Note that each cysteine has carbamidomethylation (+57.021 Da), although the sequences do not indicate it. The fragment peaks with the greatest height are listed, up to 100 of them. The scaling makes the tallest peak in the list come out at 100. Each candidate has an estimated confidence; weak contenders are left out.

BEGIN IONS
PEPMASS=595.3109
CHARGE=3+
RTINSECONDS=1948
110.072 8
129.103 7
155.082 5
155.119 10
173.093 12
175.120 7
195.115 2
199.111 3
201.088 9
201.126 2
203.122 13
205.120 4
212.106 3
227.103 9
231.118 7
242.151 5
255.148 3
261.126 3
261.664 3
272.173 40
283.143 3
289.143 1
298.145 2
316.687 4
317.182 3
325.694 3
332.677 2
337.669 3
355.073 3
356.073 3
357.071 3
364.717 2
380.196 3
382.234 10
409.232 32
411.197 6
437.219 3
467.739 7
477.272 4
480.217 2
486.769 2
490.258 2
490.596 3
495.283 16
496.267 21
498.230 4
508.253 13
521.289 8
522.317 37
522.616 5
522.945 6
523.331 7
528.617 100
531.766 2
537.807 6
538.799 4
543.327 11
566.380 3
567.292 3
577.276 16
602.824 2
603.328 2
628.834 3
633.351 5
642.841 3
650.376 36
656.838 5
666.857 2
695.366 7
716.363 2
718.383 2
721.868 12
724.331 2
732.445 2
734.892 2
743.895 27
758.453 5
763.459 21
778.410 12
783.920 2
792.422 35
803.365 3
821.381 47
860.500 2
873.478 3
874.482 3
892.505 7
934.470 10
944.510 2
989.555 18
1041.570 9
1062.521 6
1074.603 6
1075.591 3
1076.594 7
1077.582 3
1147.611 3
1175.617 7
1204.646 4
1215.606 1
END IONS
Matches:
* AEPPGGAGASPELQLHPR: 0.99
Mods: none | Molecular formula: C77H122N24O25 | Calculated monoisotopic mass: 1782.9013 Da | Error: +5.4 ppm | Explained intensity: 61% | From protein: Neuropeptide B (NPB, Q8NG41) | Taxon: Homo sapiens | Neutral mass: 1782.911 Da
Assigned peaks: 175.120 (y1), 272.173 (y2), 409.232 (y3), 205.120 (y3++), 522.317 (y4), 261.664 (y4++), 650.376 (y5), 325.694 (y5++), 763.459 (y6), 382.234 (y6++), 892.505 (y7), 989.555 (y8), 495.283 (y8++), 1076.594 (y9), 538.799 (y9++), 1204.646 (y11), 602.824 (y11++), 666.857 (y13++), 695.366 (y14++), 743.895 (y15++), 496.267 (y15+++), 792.422 (y16++), 528.617 (y16+++), 201.088 (b2), 255.148 (y2-NH3), 633.351 (y5-NH3), 317.182 (y5-NH3++), 486.769 (y8-NH3++), 734.892 (y15-H2O++), 173.093 (a2), 155.082 (internal PG), 195.115 (internal PP), 199.111 (internal EP-CO), 212.106 (internal PGG), 227.103 (internal EP), 242.151 (internal LQ), 283.143 (internal PGGA), 380.196 (internal PPGGA), 437.219 (internal PPGGAG), 110.072 (imm(H)), 603.328 (y11++ M+1)

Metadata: In terms of species, the sample is from Homo sapiens. Fragmented by HCD.